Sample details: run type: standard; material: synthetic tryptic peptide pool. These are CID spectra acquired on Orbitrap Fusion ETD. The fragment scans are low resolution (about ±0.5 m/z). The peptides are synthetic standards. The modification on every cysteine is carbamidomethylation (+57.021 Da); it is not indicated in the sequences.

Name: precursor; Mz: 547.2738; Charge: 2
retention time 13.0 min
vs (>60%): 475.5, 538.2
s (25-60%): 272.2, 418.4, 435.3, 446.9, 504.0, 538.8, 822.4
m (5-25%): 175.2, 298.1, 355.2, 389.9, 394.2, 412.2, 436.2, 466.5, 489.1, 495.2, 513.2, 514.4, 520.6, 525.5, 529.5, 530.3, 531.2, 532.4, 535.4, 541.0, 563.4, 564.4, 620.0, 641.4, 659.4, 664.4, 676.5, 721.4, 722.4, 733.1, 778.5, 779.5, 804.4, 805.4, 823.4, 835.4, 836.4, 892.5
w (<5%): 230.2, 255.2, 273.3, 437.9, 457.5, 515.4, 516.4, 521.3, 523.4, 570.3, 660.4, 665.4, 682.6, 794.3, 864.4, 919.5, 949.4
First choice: SGGGGGGTKYPR
Est. probability: 99%
Modifications: none | Formula: C45H72N16O16 | Error: +1.7 ppm | Cleavages seen: 11 of 11 | Order not fixed by the main ion series: none
Labelled peaks:
y10++	475.5
precursor-H2O++	538.2
y11++	504.0
y9++	446.9
y3+	435.3
y2+	272.2
b10+	822.4
y8++	418.4
y7+	778.5
b10-H2O+	804.4
y6+	721.4
y4+	563.4
y5+	664.4
y8+	835.4
b8-H2O+	513.2
b9+	659.4
y7++	389.9
b10+ isotope	823.4
y3+ isotope	436.2
y10-H2O++	466.5
y1+	175.2
y6+ isotope	722.4
b7-H2O+	412.2
b6-H2O+	355.2
b9-H2O+	641.4
y7+ isotope	779.5
y8+ isotope	836.4
y9+	892.5
y4+ isotope	564.4
b8+	531.2
b5-H2O+	298.1
b8-H2O+ isotope	514.4
y5+ isotope	665.4
y2-NH3+	255.2
y10+	949.4
b9+ isotope	660.4
b11+	919.5